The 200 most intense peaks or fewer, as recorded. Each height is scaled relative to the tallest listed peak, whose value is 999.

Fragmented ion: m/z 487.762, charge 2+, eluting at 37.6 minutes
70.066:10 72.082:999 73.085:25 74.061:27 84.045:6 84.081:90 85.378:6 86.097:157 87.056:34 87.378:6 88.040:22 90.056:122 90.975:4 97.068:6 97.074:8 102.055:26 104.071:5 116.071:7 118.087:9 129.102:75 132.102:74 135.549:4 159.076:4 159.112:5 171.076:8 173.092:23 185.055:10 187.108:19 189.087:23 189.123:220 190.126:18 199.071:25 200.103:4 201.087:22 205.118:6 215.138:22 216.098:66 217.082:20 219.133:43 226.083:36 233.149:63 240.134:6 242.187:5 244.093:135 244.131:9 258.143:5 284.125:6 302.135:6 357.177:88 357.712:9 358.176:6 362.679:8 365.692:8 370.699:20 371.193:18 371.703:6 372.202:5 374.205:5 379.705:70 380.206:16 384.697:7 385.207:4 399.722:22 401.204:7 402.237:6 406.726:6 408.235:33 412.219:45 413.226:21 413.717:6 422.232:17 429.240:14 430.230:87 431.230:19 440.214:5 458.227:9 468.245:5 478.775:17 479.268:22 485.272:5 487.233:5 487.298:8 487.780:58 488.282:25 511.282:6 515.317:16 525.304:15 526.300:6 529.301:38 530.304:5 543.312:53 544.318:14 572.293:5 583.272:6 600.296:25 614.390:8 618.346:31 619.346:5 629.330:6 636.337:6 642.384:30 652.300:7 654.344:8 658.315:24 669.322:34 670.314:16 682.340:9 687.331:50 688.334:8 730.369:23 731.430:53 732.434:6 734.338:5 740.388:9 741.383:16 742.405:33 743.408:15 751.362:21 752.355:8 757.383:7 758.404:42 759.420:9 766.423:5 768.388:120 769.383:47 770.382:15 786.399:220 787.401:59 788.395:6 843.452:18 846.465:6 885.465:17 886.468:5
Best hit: NEIKDSVVA
Confidence in the match: 99%
Other candidates: -
Modifications: none
Formula: C41H71N11O16
Calculated monoisotopic mass: 973.5080 Da
Intensity explained: 66%
Bonds covered: 7 of 8
Protein: Elongation factor 2 (EEF2, P13639)
Organism: Homo sapiens
Precursor neutral mass: 973.509 Da
Ions assigned: 90.056 [y1]; 189.123 [y2]; 618.346 [y6]; 731.430 [y7]; 244.093 [b2]; 357.177 [b3]; 485.272 [b4]; 600.296 [b5]; 687.331 [b6]; 786.399 [b7]; 885.465 [b8]; 843.452 [y8-NH3]; 226.083 [b2-H2O]; 468.245 [b4-NH3]; 583.272 [b5-NH3]; 669.322 [b6-H2O]; 768.388 [b7-H2O]; 384.697 [b7-H2O²⁺]; 87.056 [a1]; 216.098 [a2]; 758.404 [a7]; 159.112 [int. SV-CO]; 187.108 [int. SV]; 242.187 [int. IK]; 244.131 [int. KD]; 284.125 [int. DSV-H2O]; 302.135 [int. DSV]; 401.204 [int. DSVV]; 430.230 [int. KDSV]; 72.082 [imm. V]; 84.045 [imm. E-H2O]; 84.081 [imm. K-NH3]; 86.097 [imm. L/I]; 88.040 [imm. D]; 102.055 [imm. E]; 73.085 [imm. V+i]; 190.126 [y2+i]; 431.230 [int. KDSV+i]; 619.346 [y6+i]; 688.334 [b6+i]; 732.434 [y7+i]; 787.401 [b7+i]; 886.468 [b8+i]

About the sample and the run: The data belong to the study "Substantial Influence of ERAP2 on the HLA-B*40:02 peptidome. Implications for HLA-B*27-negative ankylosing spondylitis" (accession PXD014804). The biological source of the sample is Homo sapiens. Conditions of this sample: strain: HMy2.C1R transfected with HLA-B*40:02; material: B lymphoblastoid cells; extract: HLA class I-bound peptides (W6/32 immunoaffinity, acid elution). There was no protease digestion in this experiment. Acquisition: HCD on Q Exactive.